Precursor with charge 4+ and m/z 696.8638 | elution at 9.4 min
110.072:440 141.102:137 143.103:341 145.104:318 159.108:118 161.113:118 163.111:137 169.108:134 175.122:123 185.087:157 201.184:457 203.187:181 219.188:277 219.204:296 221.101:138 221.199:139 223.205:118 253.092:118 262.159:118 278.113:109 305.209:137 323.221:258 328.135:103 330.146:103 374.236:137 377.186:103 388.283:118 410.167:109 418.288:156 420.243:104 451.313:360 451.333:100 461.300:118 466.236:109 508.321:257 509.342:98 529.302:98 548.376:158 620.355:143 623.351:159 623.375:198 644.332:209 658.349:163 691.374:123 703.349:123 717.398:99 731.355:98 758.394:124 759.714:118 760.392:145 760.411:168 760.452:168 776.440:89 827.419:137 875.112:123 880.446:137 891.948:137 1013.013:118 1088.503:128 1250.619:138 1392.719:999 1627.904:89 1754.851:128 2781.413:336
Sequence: (itraq8)-SHEVK(itraq8)DEGYEIEHDGK(itraq8)
Chance of being right: 99%
Runners-up: none
Elemental formula: C100[13C]21H190N31[15N]3O40
Calculated mass: 2783.4494 Da
Error: -8.4 ppm
Intensity explained: 27%
Precursor neutral mass: 2783.426 Da
Order not fixed by the main ion series: S1-H2, V4-E7, G8-E10, I11-E12
Explained peaks:
110.072	imm. H
305.209	whole tag
451.313	y1
529.302	b2
623.375	y3
658.349	b3
717.398	b7^2
759.714	b14^3
760.411	y4
891.948	b10^2
1013.013	b12^2
1392.719	prec^2

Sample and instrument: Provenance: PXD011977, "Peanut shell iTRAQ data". The sample was taken from Arachis hypogaea. Sample conditions: run type: fraction series; material: shell; extract: high-pH reversed-phase peptide fraction; itraq channels: mixed treatment conditions. Protein digestion was performed with trypsin. The spectra were recorded on TripleTOF 5600.